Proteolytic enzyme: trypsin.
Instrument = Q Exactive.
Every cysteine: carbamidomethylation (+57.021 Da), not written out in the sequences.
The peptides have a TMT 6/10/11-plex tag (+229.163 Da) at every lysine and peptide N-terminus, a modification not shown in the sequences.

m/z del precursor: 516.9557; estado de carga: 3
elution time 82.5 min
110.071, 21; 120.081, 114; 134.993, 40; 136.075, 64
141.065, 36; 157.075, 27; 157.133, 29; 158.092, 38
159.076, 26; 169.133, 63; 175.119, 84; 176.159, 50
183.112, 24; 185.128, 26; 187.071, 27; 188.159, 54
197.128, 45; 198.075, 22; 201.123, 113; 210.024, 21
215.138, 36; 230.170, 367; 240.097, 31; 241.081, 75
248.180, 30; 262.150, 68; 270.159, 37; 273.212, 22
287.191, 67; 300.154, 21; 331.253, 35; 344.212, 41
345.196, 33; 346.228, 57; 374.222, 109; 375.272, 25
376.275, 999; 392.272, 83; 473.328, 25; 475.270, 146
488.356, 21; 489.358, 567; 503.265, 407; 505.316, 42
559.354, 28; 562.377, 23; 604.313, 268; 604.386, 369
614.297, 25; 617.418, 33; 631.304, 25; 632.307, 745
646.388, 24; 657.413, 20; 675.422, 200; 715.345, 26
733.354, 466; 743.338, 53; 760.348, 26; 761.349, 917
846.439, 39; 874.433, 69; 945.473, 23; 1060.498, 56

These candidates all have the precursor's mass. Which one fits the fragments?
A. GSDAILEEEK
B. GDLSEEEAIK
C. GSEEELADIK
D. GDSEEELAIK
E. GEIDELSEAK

Candidate C. Matched b and y ions stand at 4 for A, 4 for B, 12 for C, 4 for D and 2 for E.

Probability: 0.99
Fragment ions: 376.28 -> y1, 489.36 -> y2, 604.39 -> y3, 675.42 -> y4, 287.19 -> b1, 374.22 -> b2, 503.27 -> b3, 632.31 -> b4, 761.35 -> b5, 874.43 -> b6, 945.47 -> b7, 1060.50 -> b8, 657.41 -> y4-H2O, 614.30 -> b4-H2O, 743.34 -> b5-H2O, 346.23 -> a2, 475.27 -> a3, 604.31 -> a4, 733.35 -> a5, 846.44 -> a6, 157.13 -> int(LA-CO), 159.08 -> int(AD-CO), 185.13 -> int(LA), 187.07 -> int(AD), 300.15 -> int(LAD), 230.17 -> whole tag